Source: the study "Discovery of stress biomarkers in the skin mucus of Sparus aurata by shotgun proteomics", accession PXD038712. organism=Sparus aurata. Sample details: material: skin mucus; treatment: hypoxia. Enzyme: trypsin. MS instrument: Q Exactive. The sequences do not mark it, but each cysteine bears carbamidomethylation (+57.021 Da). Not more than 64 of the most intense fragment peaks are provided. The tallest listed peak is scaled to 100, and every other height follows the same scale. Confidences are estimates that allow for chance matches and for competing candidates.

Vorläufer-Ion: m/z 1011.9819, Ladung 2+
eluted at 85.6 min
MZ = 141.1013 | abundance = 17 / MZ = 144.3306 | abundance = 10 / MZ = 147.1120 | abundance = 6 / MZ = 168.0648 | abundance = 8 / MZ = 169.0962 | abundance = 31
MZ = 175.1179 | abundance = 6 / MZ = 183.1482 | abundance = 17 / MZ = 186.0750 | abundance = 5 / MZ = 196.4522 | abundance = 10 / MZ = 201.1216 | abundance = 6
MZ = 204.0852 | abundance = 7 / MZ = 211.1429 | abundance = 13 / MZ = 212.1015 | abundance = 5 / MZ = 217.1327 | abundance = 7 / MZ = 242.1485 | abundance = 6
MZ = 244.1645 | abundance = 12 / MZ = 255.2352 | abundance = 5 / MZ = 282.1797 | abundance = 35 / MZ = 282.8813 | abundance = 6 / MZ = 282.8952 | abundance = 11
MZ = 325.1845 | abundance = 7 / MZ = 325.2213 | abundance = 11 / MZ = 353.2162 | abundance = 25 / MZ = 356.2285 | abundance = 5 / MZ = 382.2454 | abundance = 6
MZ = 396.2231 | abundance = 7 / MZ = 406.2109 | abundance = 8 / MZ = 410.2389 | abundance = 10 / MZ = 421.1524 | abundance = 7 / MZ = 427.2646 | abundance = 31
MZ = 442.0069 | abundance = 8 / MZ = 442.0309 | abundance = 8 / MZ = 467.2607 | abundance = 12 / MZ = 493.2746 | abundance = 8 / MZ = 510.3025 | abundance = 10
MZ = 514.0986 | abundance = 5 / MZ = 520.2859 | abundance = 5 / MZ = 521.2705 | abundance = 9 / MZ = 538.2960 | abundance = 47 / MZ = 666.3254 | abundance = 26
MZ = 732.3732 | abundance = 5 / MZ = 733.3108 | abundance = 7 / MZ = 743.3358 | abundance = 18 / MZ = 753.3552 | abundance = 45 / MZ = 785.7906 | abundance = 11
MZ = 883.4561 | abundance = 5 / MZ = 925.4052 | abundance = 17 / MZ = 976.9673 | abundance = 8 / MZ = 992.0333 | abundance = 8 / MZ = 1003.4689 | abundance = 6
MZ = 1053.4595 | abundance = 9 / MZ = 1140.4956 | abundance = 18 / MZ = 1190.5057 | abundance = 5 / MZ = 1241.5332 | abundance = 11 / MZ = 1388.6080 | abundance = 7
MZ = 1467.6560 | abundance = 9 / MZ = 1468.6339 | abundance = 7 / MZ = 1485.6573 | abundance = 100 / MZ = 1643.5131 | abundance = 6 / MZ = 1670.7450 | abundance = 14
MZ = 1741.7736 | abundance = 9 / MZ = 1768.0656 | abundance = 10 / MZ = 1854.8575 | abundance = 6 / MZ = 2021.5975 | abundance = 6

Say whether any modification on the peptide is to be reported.
None.

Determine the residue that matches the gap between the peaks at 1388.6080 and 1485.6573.
They sit 97.0493 apart, and that matches proline (P) (residue mass 97.0528).

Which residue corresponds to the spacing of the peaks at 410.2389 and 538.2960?
Gap of 128.0571 observed, consistent with residue mass 128.0586 for glutamine (Q).

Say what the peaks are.
y(13) (1485.6573) | b(6) (538.2960) | y(6) (753.3552) | b(3) (282.1797) | b(2) (169.0962) | y(5) (666.3254) | b(4) (353.2162) | y(10) (1140.4956) | y(13)++ (743.3358) | int PL-CO (183.1482) | y(8) (925.4052) | a(2) (141.1013) | y(15) (1670.7450) | int PL (211.1429) | int PLAGQ (467.2607) | y(11) (1241.5332) | a(4) (325.2213) | a(6) (510.3025) | b(5) (410.2389) | b(6)-NH3 (521.2705) | y(13)-H2O (1467.6560) | y(16) (1741.7736) | y(9) (1053.4595) | y(3) (406.2109) | int PYC (421.1524) | y(12) (1388.6080) | y(13)-NH3 (1468.6339) | int LAG (242.1485) | y(17) (1854.8575) | y(1) (147.1120) | a(5) (382.2454) | prec-NH3++ (1003.4689) | b(9) (883.4561) | b(6)-H2O (520.2859)

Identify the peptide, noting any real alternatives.
1. APLAGQPFTSQGDSPYCVK (99%)

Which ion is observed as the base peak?
The m/z 1485.6573 peak is y(13), meaning the last 13 residues (PFTSQGDSPYCVK), charge 1+.

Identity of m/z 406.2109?
That peak, m/z 406.2109, is y(3): the last 3 residues (CVK), charge 1+.

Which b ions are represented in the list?
b2, b3, b4, b5, b6 and b9.

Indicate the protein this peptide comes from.
Four and a half LIM domains 3b (FHL3, A0A671U8K2), residues 193 to 211.